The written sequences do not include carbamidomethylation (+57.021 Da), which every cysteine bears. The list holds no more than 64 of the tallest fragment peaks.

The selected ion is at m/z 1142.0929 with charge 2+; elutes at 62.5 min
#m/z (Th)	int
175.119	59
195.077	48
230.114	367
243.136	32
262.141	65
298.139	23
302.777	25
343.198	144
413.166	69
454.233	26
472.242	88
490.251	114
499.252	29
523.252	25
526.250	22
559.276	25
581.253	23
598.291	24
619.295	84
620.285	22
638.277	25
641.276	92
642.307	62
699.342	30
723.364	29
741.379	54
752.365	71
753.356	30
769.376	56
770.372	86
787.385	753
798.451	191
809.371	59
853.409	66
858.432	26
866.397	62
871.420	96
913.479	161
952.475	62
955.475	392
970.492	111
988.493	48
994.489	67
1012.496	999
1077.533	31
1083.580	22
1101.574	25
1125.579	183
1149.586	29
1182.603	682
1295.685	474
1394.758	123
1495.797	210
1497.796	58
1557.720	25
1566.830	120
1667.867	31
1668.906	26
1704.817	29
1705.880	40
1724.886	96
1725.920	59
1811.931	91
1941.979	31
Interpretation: TQLESGTATVLGLGPAPAEDLDK (99%)
Chemical formula: C98H163N25O37; Precursor error: +3.1 ppm; Explained intensity: 81%; Bonds covered: 18 of 22; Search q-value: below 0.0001; Taxon: Drosophila melanogaster
Explained peaks:
1012.496	y(10)
787.385	y(7)
1182.603	y(12)
1295.685	y(13)
955.475	y(9)
230.114	b(2)
1495.797	y(15)
1125.579	y(11)
343.198	b(3)
1394.758	y(14)
1566.830	y(16)
490.251	y(4)
970.492	b(10)-H2O
871.420	b(9)-H2O
1724.886	y(18)
641.276	int PAEDLD
1811.931	y(19)
472.242	b(4)
770.372	b(8)-H2O
619.295	y(5)
413.166	int PAED
994.489	y(10)-H2O
262.141	y(2)
769.376	y(7)-H2O
988.493	b(10)
243.136	int LE
1667.867	y(17)
699.342	b(7)-H2O
454.233	b(4)-H2O
858.432	y(8)
1101.574	b(11)
559.276	b(5)
598.291	b(6)-H2O
298.139	int PAE
581.253	int PAPAED
526.250	int PAEDL
1083.580	b(11)-H2O

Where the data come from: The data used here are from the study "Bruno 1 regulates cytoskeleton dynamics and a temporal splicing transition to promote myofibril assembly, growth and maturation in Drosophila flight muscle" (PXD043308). Source organism: Drosophila melanogaster. Cleaved with trypsin. Acquired on Q Exactive HF with HCD.